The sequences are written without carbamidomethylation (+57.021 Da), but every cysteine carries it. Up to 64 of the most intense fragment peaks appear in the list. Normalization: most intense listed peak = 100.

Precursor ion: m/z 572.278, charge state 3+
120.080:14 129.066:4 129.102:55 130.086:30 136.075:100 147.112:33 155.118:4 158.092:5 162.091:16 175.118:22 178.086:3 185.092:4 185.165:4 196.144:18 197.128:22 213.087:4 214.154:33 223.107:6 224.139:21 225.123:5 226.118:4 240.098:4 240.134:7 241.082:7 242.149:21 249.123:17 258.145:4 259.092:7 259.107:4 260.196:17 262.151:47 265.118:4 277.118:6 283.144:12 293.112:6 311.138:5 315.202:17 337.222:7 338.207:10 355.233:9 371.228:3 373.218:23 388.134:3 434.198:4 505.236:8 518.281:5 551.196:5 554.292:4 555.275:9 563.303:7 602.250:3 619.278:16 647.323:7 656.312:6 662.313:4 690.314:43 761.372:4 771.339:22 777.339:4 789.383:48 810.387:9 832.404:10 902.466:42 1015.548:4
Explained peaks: y1 +K = 147.112, y2 +I = 260.196, y4 +EE = 518.281, y5 +E = 647.323, y6 +Y = 810.387, b2 +[+26.0157]-YS = 277.118, b5 +QKE = 662.313, b6 +D = 777.339, y1-18 = 129.102, y1-17 = 130.086, y3-18 = 371.228, b2-18 = 259.107, a1 = 162.091, a2 = 249.123, internal EEE = 388.134, internal YEEE = 551.196, Imm-Y = 136.075
Best match: [+26.0157]-YSQKEDKYEEEIK
Conf.: 85%
Monoisotopic mass: 1713.8097 Da; Explained intensity: 35%; Source protein: Tropomyosin alpha-3 chain (TPM3, P06753); Taxon: Homo sapiens; Observed mass: 1713.812 Da; Residues whose order the peaks leave open: Y1-S2, Q3-E5

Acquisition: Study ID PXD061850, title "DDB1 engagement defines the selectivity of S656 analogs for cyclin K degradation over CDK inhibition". The sample was prepared from Homo sapiens. Sample conditions: strain: OCI-AML5; material: cells. Proteins were subjected to digestion with trypsin. Spectra were acquired by HCD fragmentation; the instrument was Q Exactive HF.